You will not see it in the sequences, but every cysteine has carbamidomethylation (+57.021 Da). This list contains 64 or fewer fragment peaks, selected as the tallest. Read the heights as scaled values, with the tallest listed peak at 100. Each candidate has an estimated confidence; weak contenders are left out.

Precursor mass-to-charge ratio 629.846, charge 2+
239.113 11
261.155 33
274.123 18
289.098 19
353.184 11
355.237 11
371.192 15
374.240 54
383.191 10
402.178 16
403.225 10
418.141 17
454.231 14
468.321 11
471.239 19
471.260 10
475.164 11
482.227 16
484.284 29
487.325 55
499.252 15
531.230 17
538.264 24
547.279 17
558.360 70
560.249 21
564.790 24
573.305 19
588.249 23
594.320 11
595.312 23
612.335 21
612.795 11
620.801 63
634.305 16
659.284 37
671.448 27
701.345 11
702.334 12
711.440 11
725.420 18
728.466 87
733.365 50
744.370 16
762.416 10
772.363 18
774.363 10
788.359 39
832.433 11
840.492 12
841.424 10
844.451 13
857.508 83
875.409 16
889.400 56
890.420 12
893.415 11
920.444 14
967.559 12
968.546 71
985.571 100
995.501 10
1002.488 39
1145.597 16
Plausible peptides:
  LCQEGIAIINK [99%]
PTMs: only the fixed ones
Elemental formula: C54H95N15O17S
Bond coverage: 9 of 10
Measured neutral mass: 1257.677 Da
Order not shown by the fragments: N10-K11
Fragment assignments: y2 at 261.155, b2 at 274.123, CQ internal at 289.098, EGIA internal at 371.192, y3 at 374.240, b3 at 402.178, CQE internal at 418.141, y9-H2O 2+ at 484.284, y4 at 487.325, b4 at 531.230, y5 at 558.360, a5 at 560.249, y10-NH3 2+ at 564.790, y10 2+ at 573.305, b5 at 588.249, y6 at 671.448, y7-NH3 at 711.440, y7 at 728.466, a7 at 744.370, b7 at 772.363, y8-NH3 at 840.492, y8 at 857.508, y9-H2O at 967.559, y9-NH3 at 968.546, y9 at 985.571, y10 at 1145.597
Looks chimeric with: HGYIYTGTYVWKDER/3 at m/z 629.97, with y4 at 547.279, y5 at 733.365, y6 at 832.433, b8 at 893.415, y7 at 995.501

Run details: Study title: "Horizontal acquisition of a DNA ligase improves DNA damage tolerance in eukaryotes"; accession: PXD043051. The sample analysed here came from Adineta vaga. Sample conditions: material: whole animal soluble protein extract. The protein sample was treated with trypsin for digestion. The measurements were made on timsTOF Pro.